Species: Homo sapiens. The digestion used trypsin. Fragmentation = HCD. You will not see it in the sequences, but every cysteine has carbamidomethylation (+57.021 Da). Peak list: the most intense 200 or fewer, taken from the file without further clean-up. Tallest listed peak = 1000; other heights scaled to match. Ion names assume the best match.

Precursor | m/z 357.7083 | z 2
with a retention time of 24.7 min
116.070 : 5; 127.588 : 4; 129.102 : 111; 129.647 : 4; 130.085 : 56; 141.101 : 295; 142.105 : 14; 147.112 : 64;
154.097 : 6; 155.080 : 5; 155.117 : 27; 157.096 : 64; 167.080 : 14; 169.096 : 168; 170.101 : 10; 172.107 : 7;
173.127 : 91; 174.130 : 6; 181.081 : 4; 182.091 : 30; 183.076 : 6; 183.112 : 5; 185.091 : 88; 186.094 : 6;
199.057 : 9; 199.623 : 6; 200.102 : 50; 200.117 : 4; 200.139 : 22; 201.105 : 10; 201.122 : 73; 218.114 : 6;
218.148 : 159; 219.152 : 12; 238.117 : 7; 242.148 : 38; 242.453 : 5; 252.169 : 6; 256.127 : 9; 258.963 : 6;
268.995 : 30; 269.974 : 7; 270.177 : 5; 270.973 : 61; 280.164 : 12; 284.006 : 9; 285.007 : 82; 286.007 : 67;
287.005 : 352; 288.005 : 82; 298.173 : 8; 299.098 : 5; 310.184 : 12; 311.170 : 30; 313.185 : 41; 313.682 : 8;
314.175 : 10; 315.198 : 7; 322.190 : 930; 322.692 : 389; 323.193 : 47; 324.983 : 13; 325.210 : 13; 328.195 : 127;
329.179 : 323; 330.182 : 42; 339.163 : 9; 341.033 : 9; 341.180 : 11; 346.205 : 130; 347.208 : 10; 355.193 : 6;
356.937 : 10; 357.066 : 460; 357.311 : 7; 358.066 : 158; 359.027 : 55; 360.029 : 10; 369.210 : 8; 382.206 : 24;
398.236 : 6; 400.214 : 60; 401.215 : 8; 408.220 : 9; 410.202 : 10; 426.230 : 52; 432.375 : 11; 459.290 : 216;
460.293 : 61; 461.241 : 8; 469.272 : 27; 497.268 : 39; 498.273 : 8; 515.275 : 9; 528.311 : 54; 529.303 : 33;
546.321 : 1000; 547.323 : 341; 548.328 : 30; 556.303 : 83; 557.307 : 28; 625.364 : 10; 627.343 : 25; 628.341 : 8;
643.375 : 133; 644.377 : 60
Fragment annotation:
y1: 147.112
y2: 218.148
y3: 346.205
y4: 459.290
y5: 546.321
y6: 643.375
y6++: 322.190
b2: 169.096
b3: 256.127
b4: 369.210
b5: 497.268
y1-H2O: 129.102
y1-NH3: 130.085
y2-H2O: 200.139
y2-NH3: 201.122
y3-H2O: 328.195
y3-NH3: 329.179
y5-H2O: 528.311
y6-H2O: 625.364
y6-H2O++: 313.185
b3-H2O: 238.117
a2: 141.101
a5: 469.272
internal PS-CO: 157.096
internal PS-H2O: 167.080
internal QA-CO: 172.107
internal PS: 185.091
internal QA: 200.102
internal IQ: 242.148
internal PSI-H2O: 280.164
internal PSI: 298.173
internal SIQA: 400.214
internal PSIQ: 426.230
a2 iso1: 142.105
b2 iso1: 170.101
internal PS iso1: 186.094
internal QA iso1: 201.105
y2 iso1: 219.152
y6++ iso1: 322.692
y6++ iso2: 323.193
y3-NH3 iso1: 330.182
y3 iso1: 347.208
internal SIQA iso1: 401.215
y4 iso1: 460.293
b5 iso1: 498.273
y5 iso1: 547.323
y5 iso2: 548.328
y6 iso1: 644.377
Plausible peptides: {"APSIQAK": "fairly confident, 95%"}
Precursor error: -7.2 ppm; Share of listed intensity explained: 73%; Bond coverage: 6 of 6; Measured neutral mass: 713.402 Da; Stretches of unproven order: none